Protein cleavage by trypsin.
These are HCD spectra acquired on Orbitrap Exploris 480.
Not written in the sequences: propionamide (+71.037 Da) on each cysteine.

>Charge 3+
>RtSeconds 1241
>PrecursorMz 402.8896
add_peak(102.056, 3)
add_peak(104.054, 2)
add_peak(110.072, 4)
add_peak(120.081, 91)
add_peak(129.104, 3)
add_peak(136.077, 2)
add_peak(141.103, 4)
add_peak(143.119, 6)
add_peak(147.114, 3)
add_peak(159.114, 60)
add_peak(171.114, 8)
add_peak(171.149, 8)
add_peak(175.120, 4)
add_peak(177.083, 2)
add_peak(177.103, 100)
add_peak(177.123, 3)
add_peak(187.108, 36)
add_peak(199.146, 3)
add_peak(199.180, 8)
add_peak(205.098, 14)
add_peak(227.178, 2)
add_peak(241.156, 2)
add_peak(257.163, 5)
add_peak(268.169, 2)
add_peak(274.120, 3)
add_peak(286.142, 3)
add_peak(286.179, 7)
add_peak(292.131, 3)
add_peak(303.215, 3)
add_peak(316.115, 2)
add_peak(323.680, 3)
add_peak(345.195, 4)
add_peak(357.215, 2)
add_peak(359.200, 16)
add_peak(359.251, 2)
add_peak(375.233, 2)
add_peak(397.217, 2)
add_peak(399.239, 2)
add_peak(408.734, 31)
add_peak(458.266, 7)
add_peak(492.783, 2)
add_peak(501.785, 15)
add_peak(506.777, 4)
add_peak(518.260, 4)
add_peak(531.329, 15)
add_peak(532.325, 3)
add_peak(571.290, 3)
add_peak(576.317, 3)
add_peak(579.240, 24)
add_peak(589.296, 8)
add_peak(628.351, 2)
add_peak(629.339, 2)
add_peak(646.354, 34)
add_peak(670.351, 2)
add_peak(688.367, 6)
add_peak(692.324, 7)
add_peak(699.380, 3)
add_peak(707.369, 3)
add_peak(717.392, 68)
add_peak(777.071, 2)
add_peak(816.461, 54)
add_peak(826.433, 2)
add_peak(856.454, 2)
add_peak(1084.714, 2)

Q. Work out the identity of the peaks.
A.
147.114 → y1
303.215 → y2
531.329 → y4
646.354 → y5
323.680 → y5 2+
717.392 → y6
359.200 → y6 2+
816.461 → y7
408.734 → y7 2+
458.266 → y8 2+
501.785 → y9 2+
205.098 → b2
292.131 → b3
129.104 → y1-H2O
257.163 → y4-H2O 2+
628.351 → y5-H2O
699.380 → y6-H2O
492.783 → y9-H2O 2+
274.120 → b3-H2O
177.103 → a2
397.217 → parent-NH3 3+
143.119 → internal-VA-CO
159.114 → internal-SV-CO
171.114 → internal-VA
171.149 → internal-VV-CO
187.108 → internal-SV
199.146 → internal-VV
268.169 → internal-SVV-H2O
286.142 → internal-VAN[+0.9840]
286.179 → internal-SVV
316.115 → internal-AN[+0.9840]E
357.215 → internal-SVVA
102.056 → immonium E
120.081 → immonium F

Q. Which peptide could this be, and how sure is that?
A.
* GFSVVAN[+0.9840]EVRK (99%)

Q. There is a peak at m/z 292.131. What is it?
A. The annotation at m/z 292.131 is b3, which stands for the first 3 residues (GFS), charge 1+.

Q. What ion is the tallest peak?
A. That's a2 at m/z 177.103, in other words the first 2 residues (GF), charge 1+, minus CO.

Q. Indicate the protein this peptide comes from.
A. Methyl-accepting chemotaxis protein (SAMN02745219_00141, A0A1M6AH07, Desulfofundulus thermosubterraneus), residues 497 to 507.

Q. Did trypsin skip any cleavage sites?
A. Uncut after R10; total 1.